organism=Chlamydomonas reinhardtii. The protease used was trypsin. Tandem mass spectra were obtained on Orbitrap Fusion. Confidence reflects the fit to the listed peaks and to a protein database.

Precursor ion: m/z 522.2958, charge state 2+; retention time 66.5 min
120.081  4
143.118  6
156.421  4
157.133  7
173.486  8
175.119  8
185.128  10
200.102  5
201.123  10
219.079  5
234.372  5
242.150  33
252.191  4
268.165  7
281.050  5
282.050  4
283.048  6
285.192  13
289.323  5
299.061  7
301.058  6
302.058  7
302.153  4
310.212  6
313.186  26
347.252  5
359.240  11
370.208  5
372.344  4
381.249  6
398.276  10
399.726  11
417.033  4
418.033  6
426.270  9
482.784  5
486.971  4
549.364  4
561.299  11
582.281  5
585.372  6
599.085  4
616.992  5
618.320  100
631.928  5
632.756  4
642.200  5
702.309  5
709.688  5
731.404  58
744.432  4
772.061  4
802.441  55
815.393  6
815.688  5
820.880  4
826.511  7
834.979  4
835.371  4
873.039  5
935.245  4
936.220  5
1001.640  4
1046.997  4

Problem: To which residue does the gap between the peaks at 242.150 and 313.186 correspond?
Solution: gap=71.036; residue=alanine (A); residue mass=71.037

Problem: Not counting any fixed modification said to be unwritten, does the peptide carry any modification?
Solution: No modification to report.

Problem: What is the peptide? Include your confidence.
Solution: AGLALGSDIAR [very strong, 99%]

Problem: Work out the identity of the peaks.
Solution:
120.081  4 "?"
143.118  6 "?"
156.421  4 "?"
157.133  7 "int LA-CO"
173.486  8 "?"
175.119  8 "y(1)"
185.128  10 "int LA"
200.102  5 "?"
201.123  10 "?"
219.079  5 "?"
234.372  5 "?"
242.150  33 "b(3)"
252.191  4 "?"
268.165  7 "?"
281.050  5 "?"
282.050  4 "?"
283.048  6 "?"
285.192  13 "a(4)"
289.323  5 "?"
299.061  7 "?"
301.058  6 "?"
302.058  7 "?"
302.153  4 "?"
310.212  6 "?"
313.186  26 "b(4)"
347.252  5 "?"
359.240  11 "y(3)"
370.208  5 "?"
372.344  4 "?"
381.249  6 "?"
398.276  10 "a(5)"
399.726  11 "?"
417.033  4 "?"
418.033  6 "?"
426.270  9 "b(5)"
482.784  5 "?"
486.971  4 "?"
549.364  4 "?"
561.299  11 "y(5)"
582.281  5 "?"
585.372  6 "?"
599.085  4 "?"
616.992  5 "?"
618.320  100 "y(6)"
631.928  5 "?"
632.756  4 "?"
642.200  5 "?"
702.309  5 "?"
709.688  5 "?"
731.404  58 "y(7)"
744.432  4 "?"
772.061  4 "?"
802.441  55 "y(8)"
815.393  6 "?"
815.688  5 "?"
820.880  4 "?"
826.511  7 "?"
834.979  4 "?"
835.371  4 "?"
873.039  5 "?"
935.245  4 "?"
936.220  5 "?"
1001.640  4 "?"
1046.997  4 "?"